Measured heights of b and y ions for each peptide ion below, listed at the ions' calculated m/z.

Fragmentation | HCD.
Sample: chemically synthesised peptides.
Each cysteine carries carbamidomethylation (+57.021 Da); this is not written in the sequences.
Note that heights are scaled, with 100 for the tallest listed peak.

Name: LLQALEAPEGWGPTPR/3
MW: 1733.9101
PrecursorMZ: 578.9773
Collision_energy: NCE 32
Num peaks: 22
175.119 52 y1
227.175 53 b2
272.172 20 y2
355.234 24 b3
373.219 5 y3
426.271 41 b4
450.222 4 y8(2+)
470.272 37 y4
498.749 37 y9(2+)
527.294 100 y5
534.267 11 y10(2+)
539.355 13 b5
668.398 19 b6
713.373 22 y6
739.435 28 b7
770.394 54 y7
899.437 20 y8
996.490 69 y9
1022.552 7 b10
1067.527 22 y10
1196.569 14 y11
1309.654 5 y12

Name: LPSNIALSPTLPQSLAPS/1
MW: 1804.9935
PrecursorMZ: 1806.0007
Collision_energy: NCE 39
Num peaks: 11
203.103 11 y2
211.144 10 b2
274.140 1 y3
298.176 6 b3
412.219 100 b4
525.303 23 b5
596.340 39 b6
699.367 3 y7
709.424 12 b7
796.456 4 b8
994.557 2 b10

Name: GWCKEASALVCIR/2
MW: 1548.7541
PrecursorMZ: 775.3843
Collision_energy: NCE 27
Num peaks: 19
175.119 33 y1
244.108 15 b2
404.139 33 b3
448.234 22 y3
547.302 15 y4
573.819 18 y10(2+)
653.834 100 y11(2+)
660.386 15 y5
661.276 19 b5
731.423 19 y6
732.313 18 b6
746.874 13 y12(2+)
818.455 46 y7
889.492 65 y8
1003.467 11 b9
1018.535 76 y9
1102.535 7 b10
1146.630 32 y10
1306.661 11 y11